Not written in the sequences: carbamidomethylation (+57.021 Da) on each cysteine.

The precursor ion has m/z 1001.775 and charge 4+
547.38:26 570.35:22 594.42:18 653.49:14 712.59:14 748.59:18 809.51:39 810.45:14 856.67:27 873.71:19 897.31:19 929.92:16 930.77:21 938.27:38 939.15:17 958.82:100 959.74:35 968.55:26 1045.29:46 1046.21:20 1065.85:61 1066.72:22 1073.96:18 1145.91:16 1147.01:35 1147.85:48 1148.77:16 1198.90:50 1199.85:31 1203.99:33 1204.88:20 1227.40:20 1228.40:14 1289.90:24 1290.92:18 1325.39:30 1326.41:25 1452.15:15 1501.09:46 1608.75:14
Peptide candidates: {"ILDAHMQPVPPGVAGDLYLTGIQLAQGYLGRPDLTASR": 0.90}
Modifications: none
Intensity explained: 51%
Observed mass: 4003.071 Da
Labelled peaks: 547.38: y5, 873.71: y16++, 958.82: y18++ +GI, 1065.85: y20++ +LT, 1147.01: y21++ +Y, 1203.99: y22++ +L, 1289.90: y24++ +GD, 1325.39: y25++ +A, 1452.15: y28++ +PGV, 968.55: y28+++, 809.51: b7, 856.67: b17++, 938.27: b18++ +Y, 1045.29: b20++ +LT, 1073.96: b21++ +G, 653.49: y12++ or a6, 810.45: b7 iso1

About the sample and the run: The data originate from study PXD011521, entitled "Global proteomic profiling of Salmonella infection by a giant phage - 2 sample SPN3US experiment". The sample was digested using trypsin. Instrument = LTQ Orbitrap Velos. Fragment tolerance: 0.5 m/z.